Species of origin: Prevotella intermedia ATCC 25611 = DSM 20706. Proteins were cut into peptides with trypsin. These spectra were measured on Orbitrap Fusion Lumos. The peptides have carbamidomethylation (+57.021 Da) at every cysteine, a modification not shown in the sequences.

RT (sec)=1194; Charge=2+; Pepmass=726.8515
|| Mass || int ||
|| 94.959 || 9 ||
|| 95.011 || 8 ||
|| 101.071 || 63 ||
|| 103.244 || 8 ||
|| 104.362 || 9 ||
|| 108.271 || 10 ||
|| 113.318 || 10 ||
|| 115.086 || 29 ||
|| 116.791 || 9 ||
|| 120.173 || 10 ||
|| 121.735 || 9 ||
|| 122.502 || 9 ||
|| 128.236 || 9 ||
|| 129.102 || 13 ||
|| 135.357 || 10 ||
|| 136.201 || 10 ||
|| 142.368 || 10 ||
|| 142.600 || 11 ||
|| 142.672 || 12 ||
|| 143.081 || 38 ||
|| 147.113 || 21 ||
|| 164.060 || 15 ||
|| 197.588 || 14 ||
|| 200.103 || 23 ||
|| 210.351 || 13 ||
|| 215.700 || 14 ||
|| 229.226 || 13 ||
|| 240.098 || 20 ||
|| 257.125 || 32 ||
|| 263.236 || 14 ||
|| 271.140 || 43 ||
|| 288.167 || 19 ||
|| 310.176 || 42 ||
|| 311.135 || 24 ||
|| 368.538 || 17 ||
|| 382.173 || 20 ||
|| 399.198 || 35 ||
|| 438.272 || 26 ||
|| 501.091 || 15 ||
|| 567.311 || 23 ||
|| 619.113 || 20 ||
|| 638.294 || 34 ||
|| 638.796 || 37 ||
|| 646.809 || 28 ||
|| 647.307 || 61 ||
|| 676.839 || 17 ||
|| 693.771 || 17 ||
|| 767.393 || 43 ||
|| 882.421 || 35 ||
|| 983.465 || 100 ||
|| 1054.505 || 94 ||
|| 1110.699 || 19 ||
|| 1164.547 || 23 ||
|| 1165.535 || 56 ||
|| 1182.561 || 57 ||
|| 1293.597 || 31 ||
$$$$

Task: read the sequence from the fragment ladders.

The neutral mass is 1451.688 Da for the 2+ precursor at m/z 726.8515.

y ions: C-terminus first, starting mass water plus a proton (19.018):
y1 147.113: +128.095 = K
y2 310.176: +163.063 = Y
y3 438.272: +128.096 = K
y4 567.311: +129.039 = E
y6 767.393: +200.082 = a gap that fits A + E (order open)
y7 882.421: +115.028 = D
y8 983.465: +101.044 = T
y9 1054.505: +71.040 = A
y10 1182.561: +128.056 = Q
From: last y ion; to: whole peptide (MH+); difference: 270.13 = a gap that fits N + R (order open)

b series (read from the N-terminus; start 1.007, a proton):
b2 143.081: +142.074 = perhaps A + A
b3 271.140: +128.059 = Q
b4 399.198: +128.058 = Q

Together the steps give [gap 142.074]QQATD[gap 200.082]EKYK, with each open stretch written as its mass.

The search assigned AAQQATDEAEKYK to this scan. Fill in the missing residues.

AA weighs 142.074, for the gap of 142.074.
EA weighs 200.080, for the gap of 200.082.
The whole peptide comes to 1451.689 Da, against 1451.688 measured.

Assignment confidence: 0.99
Ions assigned: [(983.47, "y8"), (1054.51, "y9"), (101.07, "Imm-Q"), (647.31, "y11-NH3++"), (1182.56, "y10"), (1165.54, "y10-NH3"), (767.39, "y6"), (271.14, "b3"), (310.18, "y2"), (143.08, "b2"), (882.42, "y7"), (399.20, "b4"), (257.13, "int. QQ"), (1293.60, "y11-NH3"), (115.09, "a2"), (646.81, "y11-H2O++"), (438.27, "y3"), (1164.55, "y10-H2O"), (567.31, "y4"), (200.10, "int. AQ"), (147.11, "y1"), (382.17, "b4-NH3"), (129.10, "y1-H2O")]